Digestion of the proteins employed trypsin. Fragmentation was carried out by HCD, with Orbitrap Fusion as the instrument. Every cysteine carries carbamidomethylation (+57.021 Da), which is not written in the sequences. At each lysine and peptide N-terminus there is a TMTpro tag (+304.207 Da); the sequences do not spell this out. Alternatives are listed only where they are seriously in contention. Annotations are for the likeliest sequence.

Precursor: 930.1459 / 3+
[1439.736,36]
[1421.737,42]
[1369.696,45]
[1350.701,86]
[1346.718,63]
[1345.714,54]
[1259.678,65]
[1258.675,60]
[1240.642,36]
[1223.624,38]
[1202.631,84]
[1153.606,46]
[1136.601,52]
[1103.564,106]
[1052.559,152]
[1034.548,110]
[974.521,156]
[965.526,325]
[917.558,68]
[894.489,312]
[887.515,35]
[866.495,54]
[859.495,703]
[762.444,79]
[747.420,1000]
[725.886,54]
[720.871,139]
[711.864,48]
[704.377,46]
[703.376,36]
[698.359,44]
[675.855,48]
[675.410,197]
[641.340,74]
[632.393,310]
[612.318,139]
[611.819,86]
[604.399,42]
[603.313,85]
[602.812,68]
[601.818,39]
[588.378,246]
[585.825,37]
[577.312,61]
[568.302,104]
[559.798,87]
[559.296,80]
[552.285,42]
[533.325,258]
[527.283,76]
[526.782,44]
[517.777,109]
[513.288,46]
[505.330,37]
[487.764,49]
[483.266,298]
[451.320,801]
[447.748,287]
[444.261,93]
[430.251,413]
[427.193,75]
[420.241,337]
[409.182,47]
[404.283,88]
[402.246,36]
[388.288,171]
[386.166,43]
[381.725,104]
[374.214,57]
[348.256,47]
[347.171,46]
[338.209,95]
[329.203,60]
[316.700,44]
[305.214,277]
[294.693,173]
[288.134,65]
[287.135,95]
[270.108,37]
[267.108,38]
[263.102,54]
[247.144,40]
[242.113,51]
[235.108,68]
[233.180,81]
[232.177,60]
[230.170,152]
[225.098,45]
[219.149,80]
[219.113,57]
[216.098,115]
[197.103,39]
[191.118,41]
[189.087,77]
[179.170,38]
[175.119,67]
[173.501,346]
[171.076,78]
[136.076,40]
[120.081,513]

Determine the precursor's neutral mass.
Take the m/z, subtract 1.00728, multiply what remains by 3, and you get 2787.416 Da.

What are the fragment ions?
y1+ 451.320
y2+ 588.378
y2++ 294.693
y3+ 675.410
y3++ 338.209
y4+ 762.444
y4++ 381.725
y5+ 859.495
y5++ 430.251
y6+ 974.521
y6++ 487.764
y7+ 1103.564
y7++ 552.285
y8+ 1202.631
y8++ 601.818
b1+ 420.241
b2+ 533.325
b3+ 632.393
b4+ 747.420
b5+ 894.489
b6+ 965.526
b7+ 1052.559
b8+ 1153.606
b9+ 1240.642
b11+ 1439.736
y3-H2O++ 329.203
b7-H2O+ 1034.548
a2+ 505.330
a3+ 604.399
a5+ 866.495
internal-ST-H2O 171.076
internal-ST 189.087
internal-FA-CO 191.118
internal-SH-CO 197.103
internal-SQ 216.098
internal-FA 219.113
internal-FV-CO 219.149
internal-SH 225.098
internal-DF-CO 235.108
internal-FV 247.144
internal-DF 263.102
internal-SQA 287.135
internal-QAF 347.171
internal-PSSH 409.182
Imm-F 120.081
whole tag 305.214

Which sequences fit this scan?
DLVDFASTSQAFVEDPSSHK
Match confidence: firm

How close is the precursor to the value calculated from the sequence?
theoretical_mz=930.1477; error=-1.9 ppm.